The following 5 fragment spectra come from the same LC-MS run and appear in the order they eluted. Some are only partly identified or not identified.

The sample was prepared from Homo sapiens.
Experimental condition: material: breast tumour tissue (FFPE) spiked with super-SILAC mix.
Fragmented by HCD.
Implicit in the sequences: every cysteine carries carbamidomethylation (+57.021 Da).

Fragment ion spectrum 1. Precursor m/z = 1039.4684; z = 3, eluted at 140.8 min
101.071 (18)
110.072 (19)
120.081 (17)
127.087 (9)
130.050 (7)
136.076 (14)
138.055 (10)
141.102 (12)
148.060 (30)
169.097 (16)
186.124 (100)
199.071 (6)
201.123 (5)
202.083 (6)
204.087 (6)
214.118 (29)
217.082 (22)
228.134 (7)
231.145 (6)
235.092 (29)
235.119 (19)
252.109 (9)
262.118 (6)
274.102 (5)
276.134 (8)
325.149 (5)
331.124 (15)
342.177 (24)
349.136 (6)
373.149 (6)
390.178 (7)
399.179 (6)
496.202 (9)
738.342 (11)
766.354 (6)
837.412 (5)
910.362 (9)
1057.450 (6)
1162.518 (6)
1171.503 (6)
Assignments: Imm-Q (101.071), Imm-H (110.072), Imm-F (120.081), y1-H2O+ (130.050), Imm-Y (136.076), y1+ (148.060), a2+ (186.124), internal VT (201.123), internal GGS (202.083), b2+ (214.118), y2-H2O+ (217.082), internal VQ (228.134), y2+ (235.092), internal PH (235.119), internal HN (252.109), internal FN (262.118), y3-H2O+ (274.102), internal QF (276.134), b3-NH3+ (325.149), y4-H2O+ (331.124), b3+ (342.177), y4+ (349.136), internal QFN (390.178), internal NFH (399.179), y5+ (496.202), b6+ (766.354), y8+ (910.362), y9+ (1057.450)
Match: NVQFNYPHTSVTDVTQNNFHNYFGGSE, probability 90%
PTMs: none
Matched intensity: 82%
Bonds covered: 9 of 26
Precursor neutral mass: 3115.383 Da

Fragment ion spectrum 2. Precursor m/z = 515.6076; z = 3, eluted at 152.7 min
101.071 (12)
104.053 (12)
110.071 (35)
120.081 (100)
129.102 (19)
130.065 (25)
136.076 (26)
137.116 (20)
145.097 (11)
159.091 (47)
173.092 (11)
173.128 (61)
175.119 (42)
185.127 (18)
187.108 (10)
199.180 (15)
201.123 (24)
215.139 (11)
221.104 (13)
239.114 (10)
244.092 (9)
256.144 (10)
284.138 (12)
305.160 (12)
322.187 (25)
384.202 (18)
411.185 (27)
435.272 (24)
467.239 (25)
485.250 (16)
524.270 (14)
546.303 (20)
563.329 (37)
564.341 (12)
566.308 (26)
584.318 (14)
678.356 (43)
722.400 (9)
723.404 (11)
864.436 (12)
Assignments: Imm-Q (101.071), Imm-H (110.071), Imm-F (120.081), Imm-W (159.091), internal TV-CO (173.128), y1+ (175.119), internal TV (201.123), internal HT-H2O (221.104), internal HT (239.114), internal DQ (244.092), internal PW-CO (256.144), internal PW (284.138), y2-NH3+ (305.160), y2+ (322.187), b3+ (384.202), y3+ (435.272), b4-H2O+ (467.239), b4+ (485.250), y4-NH3+ (546.303), y4+ (563.329), b5-H2O+ (566.308), b5+ (584.318), y5+ (678.356), y6+ (864.436)
Match: FVHTVPWDQLFR, probability 99%
PTMs: none
Matched intensity: 72%
Bonds covered: 9 of 11
Precursor neutral mass: 1543.801 Da

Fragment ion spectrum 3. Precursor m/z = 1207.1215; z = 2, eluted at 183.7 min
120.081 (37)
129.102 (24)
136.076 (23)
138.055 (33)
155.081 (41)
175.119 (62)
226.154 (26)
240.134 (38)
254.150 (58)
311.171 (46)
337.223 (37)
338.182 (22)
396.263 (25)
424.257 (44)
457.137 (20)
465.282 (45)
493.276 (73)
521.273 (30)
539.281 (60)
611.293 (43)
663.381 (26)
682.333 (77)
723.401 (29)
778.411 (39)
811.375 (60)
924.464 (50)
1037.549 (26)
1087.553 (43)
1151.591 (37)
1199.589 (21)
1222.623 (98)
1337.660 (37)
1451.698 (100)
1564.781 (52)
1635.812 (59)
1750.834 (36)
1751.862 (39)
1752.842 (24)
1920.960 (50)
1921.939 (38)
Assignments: Imm-Y (136.076), internal PG (155.081), y1+ (175.119), internal KP (226.154), b2+ (240.134), internal PGV (254.150), internal PGVG (311.171), y2+ (338.182), internal PGVGL (424.257), a5+ (465.282), b5+ (493.276), internal PGVGLD (539.281), y4+ (611.293), b7+ (663.381), y5+ (682.333), b8+ (778.411), y6+ (811.375), y7+ (924.464), y8+ (1037.549), y20++ (1087.553), y9+ (1151.591), y10+ (1222.623), y11+ (1337.660), y12+ (1451.698), y13+ (1564.781), y14+ (1635.812), y15+ (1750.834), y17+ (1920.960)
Match: (pyro)-QKPGVGLDAINDANLLEACIYR, probability 99%
PTMs: cyclisation to pyroglutamate on the N-terminus
Matched intensity: 79%
Bonds covered: 16 of 21
Precursor neutral mass: 2412.228 Da

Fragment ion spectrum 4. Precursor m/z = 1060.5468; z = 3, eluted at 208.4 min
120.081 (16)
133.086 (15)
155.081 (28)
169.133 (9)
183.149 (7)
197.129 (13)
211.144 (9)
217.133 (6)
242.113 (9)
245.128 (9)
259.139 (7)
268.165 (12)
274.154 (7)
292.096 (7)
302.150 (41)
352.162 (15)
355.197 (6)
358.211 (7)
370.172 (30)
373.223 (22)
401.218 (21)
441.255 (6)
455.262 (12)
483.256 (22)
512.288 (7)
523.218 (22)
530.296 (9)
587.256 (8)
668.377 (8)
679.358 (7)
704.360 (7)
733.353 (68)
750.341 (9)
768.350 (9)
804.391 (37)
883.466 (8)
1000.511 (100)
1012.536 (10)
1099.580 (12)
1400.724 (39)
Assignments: Imm-F (120.081), internal PG (155.081), internal VP-CO (169.133), internal LP-CO (183.149), internal VP (197.129), internal LP (211.144), internal PF-CO (217.133), internal PGS (242.113), internal PF (245.128), internal LPG (268.165), internal SGM(ox) (292.096), internal PGF (302.150), internal LPF (358.211), internal PGSQ (370.172), internal PGFV (401.218), internal PGSQL (483.256), y4+ (523.218), internal PFLTA (530.296), b7-CH4SO+ (704.360), y6+ (733.353), b7-H2O+ (750.341), y7+ (804.391), y9+ (1000.511), y10+ (1099.580), y13+ (1400.724)
Match: LSGM(ox)YSLPFLTAPGSQLPGFVPVAPICTDK, probability 60%
Precursor neutral mass: 3178.619 Da

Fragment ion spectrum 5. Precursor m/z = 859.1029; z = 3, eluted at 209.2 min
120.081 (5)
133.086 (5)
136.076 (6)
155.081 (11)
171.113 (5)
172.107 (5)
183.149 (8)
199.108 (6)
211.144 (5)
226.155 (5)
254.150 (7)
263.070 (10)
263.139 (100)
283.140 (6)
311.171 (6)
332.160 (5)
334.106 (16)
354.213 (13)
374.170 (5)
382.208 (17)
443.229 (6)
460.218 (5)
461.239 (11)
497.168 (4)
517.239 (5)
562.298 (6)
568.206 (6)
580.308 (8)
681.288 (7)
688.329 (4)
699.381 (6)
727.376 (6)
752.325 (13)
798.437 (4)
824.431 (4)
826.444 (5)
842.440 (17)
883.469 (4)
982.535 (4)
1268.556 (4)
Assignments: Imm-F (120.081), Imm-Y (136.076), internal GP (155.081), internal PT-CO (171.113), internal PL-CO (183.149), internal PT (199.108), internal PL (211.144), internal GVP (254.150), b2+ (263.070), y2+ (263.139), internal GAGP (283.140), internal GVPG (311.171), internal APY (332.160), b3+ (334.106), internal PGVGA (382.208), y4-H2O+ (443.229), internal PYAGA (460.218), y4+ (461.239), b4+ (497.168), internal PYAGAG (517.239), b5+ (568.206), b6+ (681.288), b7-CH4SO+ (688.329), y8-H2O+ (727.376), b7+ (752.325), y9-H2O+ (824.431), y9+ (842.440), b13+ (1268.556)
Match: M(ox)DAYALAPYAGAGPLVGVPGVGAPTPF, probability 90%
PTMs: oxidation on M1
Matched intensity: 81%
Bonds covered: 10 of 26
Precursor neutral mass: 2574.287 Da